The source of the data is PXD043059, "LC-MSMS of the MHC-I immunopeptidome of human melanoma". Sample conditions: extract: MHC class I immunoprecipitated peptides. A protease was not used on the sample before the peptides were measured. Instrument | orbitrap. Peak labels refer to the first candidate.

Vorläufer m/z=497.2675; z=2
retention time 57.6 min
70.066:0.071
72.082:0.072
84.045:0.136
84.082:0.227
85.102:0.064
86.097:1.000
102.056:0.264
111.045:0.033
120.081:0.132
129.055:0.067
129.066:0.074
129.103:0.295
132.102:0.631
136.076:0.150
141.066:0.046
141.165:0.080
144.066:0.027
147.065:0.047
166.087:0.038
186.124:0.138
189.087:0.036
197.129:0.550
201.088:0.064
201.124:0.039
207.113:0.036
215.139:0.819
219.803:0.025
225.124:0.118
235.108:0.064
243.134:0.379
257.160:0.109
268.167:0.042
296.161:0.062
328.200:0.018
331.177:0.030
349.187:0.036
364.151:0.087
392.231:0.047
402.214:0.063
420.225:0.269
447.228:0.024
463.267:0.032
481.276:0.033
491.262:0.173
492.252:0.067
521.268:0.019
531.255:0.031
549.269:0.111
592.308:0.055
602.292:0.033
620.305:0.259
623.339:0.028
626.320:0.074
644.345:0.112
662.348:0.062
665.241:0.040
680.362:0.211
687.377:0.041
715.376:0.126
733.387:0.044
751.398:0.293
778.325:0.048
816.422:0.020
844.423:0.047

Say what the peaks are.
imm(E-H2O) 84.05, imm(K-NH3) 84.08, imm(L/I) 86.10, a1 102.06, int(AG) 129.07, y1 132.10, imm(Y) 136.08, int(GK) 186.12, int(AE) 201.09, int(YA-CO) 207.11, a2 215.14, b2-H2O 225.12, int(YA) 235.11, b2 243.13, int(AGK) 257.16, b3-H2O 296.16, int(GKY) 349.19, int(YAE) 364.15, int(AGKY) 420.23, b5-H2O 481.28, y5 623.34, b6-H2O 644.35, b6 662.35, y6 680.36, b7-H2O 715.38, b7 733.39, y7 751.40, b8-H2O 844.42

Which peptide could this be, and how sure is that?
ELAGKYAEL (99%)

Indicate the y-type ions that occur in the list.
y1, y5, y6 and y7.